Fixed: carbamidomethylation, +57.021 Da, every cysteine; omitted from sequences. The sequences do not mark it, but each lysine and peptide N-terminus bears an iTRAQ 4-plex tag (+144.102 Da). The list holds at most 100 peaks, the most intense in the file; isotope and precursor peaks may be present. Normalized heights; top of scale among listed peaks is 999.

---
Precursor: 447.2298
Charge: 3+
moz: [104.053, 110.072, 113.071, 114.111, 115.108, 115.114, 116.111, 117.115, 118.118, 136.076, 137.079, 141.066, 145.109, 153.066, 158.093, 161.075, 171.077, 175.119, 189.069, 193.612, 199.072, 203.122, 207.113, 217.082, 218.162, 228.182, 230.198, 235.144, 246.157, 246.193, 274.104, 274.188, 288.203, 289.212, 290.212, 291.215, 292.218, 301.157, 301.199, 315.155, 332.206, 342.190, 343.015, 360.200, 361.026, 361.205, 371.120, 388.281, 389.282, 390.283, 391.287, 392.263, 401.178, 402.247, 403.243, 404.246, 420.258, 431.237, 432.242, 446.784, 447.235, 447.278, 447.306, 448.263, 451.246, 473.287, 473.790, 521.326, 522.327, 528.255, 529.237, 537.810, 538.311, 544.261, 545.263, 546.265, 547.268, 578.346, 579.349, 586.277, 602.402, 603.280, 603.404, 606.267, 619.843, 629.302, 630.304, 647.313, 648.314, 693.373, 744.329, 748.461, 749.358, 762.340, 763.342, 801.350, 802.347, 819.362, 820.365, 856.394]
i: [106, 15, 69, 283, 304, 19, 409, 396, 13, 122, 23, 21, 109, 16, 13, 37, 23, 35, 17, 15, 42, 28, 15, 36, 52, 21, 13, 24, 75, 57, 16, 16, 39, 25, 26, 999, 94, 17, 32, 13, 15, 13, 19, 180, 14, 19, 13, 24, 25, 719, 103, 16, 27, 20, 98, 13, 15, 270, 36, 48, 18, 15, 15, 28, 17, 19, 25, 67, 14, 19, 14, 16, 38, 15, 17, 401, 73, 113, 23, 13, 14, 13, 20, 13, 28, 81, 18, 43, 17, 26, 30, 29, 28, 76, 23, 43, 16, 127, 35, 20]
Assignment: TNADTDGMVK
Probability correct: 99%
Modifications: only the fixed ones
Molecular formula: C49[13C]6H94N14[15N]2O20S
Theoretical neutral mass: 1338.6693 Da
Precursor error: -1.3 ppm
From protein: Dihydrolipoyl dehydrogenase, mitochondrial (Dld, O08749)
Protein positions: 431-440
Observed mass: 1338.668 Da
Annotated peaks:
291.215: y1
390.283: y2
116.111: reporter ion
546.265: b4
117.115: reporter ion
115.108: reporter ion
114.111: reporter ion
431.237: b3
360.200: b2
819.362: b7
578.346: y4
145.109: cleaved tag
104.053: imm(M)
391.287: y2 M+1
403.243: a3
292.218: y1 M+1
629.302: b5-H2O
762.340: b6
246.157: b1
547.268: b4 M+1
521.326: y3
218.162: a1
647.313: b5
801.350: b7-H2O
199.072: internal DT-H2O
161.075: internal GM-CO
432.242: b3 M+1
217.082: internal DT
820.365: b7 M+1
744.329: b6-H2O
693.373: y5
763.342: b6 M+1
579.349: y4 M+1
528.255: b4-H2O
115.114: reporter ion
361.205: b2 M+1
630.304: b5-H2O M+1
189.069: internal GM
648.314: b5 M+1
802.347: b7-H2O M+1
274.104: internal TDG
274.188: y1-NH3
332.206: a2
522.327: y3 M+1
529.237: b4-NH3
118.118: reporter ion M+1
404.246: a3 M+1
342.190: b2-H2O

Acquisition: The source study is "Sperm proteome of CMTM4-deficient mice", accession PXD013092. The sample comes from Mus musculus. Conditions of this sample: material: sperm; itraq mix: Cmtm4 knockout and wild type. Digestion enzyme: trypsin. Data acquired on Q Exactive.